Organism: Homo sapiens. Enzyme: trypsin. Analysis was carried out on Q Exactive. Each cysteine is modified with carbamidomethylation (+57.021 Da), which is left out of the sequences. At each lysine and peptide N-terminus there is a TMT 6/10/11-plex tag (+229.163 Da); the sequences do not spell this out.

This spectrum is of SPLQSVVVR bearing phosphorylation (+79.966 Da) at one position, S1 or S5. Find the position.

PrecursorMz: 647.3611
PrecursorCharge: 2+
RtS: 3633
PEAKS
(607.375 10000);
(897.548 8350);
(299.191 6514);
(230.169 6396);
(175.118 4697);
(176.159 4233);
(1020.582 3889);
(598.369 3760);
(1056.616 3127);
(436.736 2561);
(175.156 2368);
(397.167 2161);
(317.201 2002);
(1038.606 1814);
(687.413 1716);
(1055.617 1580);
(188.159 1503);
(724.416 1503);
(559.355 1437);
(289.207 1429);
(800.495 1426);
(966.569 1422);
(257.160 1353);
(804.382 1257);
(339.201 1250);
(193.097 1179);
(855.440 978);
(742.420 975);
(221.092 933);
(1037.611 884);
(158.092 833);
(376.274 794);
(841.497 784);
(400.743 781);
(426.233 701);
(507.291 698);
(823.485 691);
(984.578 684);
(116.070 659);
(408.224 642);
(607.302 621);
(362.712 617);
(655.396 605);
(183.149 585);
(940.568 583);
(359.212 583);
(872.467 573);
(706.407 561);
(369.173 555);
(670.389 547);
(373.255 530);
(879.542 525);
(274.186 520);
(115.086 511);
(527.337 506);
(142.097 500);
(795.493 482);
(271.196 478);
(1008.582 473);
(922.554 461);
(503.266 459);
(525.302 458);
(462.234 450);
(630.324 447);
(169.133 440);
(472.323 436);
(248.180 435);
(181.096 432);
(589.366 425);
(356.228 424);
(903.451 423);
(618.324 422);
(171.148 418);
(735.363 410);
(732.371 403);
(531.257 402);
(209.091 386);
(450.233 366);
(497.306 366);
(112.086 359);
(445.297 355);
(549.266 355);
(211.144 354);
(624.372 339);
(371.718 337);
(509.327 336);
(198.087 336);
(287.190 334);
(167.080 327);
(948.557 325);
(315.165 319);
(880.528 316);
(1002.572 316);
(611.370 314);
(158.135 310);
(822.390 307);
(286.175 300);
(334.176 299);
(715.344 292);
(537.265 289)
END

Modified at S1: S[+79.9663]PLQSVVVR. It is S1, and not S5, that fits b1+ at 397.167, y6+ at 687.413 and y8+ at 897.548.

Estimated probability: 0.99
Peak identities: y1+ (175.12) | y2+ (274.19) | y3+ (373.26) | y4+ (472.32) | y5+ (559.36) | y6+ (687.41) | y7+ (800.50) | y8+ (897.55) | b1+ (397.17) | b3+ (607.30) | b4+ (735.36) | b5+ (822.39) | y1-NH3+ (158.09) | y2-NH3+ (257.16) | y3-NH3+ (356.23) | y6-NH3+ (670.39) | y8-H2O+ (879.54) | y8-NH3+ (880.53) | b3-H3PO4+ (509.33) | b5-H3PO4+ (724.42) | b5-H2O+ (804.38) | b6-H3PO4+ (823.49) | b6-H2O+ (903.45) | b7-H3PO4+ (922.55) | a1+ (369.17) | p-H3PO4++ (598.37) | int. SVV (286.18) | int. QSV (315.17) | int. PLQ (339.20) | int. PLQS (426.23) | int. PLQSV (525.30) | int. PLQSVV (624.37) | immonium R-NH3 (112.09) | whole tag (230.17)